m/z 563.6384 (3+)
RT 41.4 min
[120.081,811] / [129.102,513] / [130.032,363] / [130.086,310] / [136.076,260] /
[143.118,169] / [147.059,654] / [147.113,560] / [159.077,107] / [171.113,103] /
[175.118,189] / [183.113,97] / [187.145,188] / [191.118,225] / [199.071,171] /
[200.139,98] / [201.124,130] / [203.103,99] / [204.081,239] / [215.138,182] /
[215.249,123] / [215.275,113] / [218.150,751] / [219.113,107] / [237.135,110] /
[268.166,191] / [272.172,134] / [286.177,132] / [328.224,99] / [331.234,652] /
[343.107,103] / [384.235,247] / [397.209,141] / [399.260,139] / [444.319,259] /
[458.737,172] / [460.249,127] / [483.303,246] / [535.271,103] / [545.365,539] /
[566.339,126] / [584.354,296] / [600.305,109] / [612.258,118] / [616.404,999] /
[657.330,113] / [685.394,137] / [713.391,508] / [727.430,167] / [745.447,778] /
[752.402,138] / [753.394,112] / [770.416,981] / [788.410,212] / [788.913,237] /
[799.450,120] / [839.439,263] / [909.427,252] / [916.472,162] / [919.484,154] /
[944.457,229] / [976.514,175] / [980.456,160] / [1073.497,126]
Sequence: LNRVTEGC[Propionamide]EATILAK - 90%
Mods: propionamide on C8
Molecular formula: C71H125N21O24S
Calculated mass: 1687.8927 Da
Mass error: +0.4 ppm
Share of listed intensity explained: 66%
Backbone bonds with an ion: 13 of 14
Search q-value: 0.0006
Protein: Cysteine synthase (CYS, D7G5F6)
Taxon: Ectocarpus siliculosus
Precursor neutral mass: 1687.893 Da
Assignments: 147.113 [y1+]; 218.150 [y2+]; 331.234 [y3+]; 444.319 [y4+]; 545.365 [y5+]; 616.404 [y6+]; 745.447 [y7+]; 919.484 [y8+]; 460.249 [y8++]; 976.514 [y9+]; 788.410 [y14++]; 384.235 [b3+]; 483.303 [b4+]; 584.354 [b5+]; 713.391 [b6+]; 770.416 [b7+]; 944.457 [b8+]; 1073.497 [b9+]; 129.102 [y1-H2O+]; 130.086 [y1-NH3+]; 201.124 [y2-NH3+]; 727.430 [y7-H2O+]; 566.339 [b5-H2O+]; 752.402 [b7-H2O+]; 753.394 [b7-NH3+]; 200.139 [a2+]; 685.394 [a6+]; 916.472 [a8+]; 187.145 [internal TI-CO]; 215.138 [internal TI]; 268.166 [internal ATI-H2O]; 286.177 [internal ATI]; 328.224 [internal TIL]; 399.260 [internal ATIL]; 788.913 [y14++ isotope]

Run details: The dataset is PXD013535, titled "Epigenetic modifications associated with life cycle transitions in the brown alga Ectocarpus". The sample material stems from Ectocarpus siliculosus. Sample details: strain: Ec32; material: histones from isolated nuclei; extract: acid-extracted histones, SDS-PAGE gel band, protease digest. For digestion, trypsin was used. Spectra from Q Exactive HF-X, fragmentation method HCD.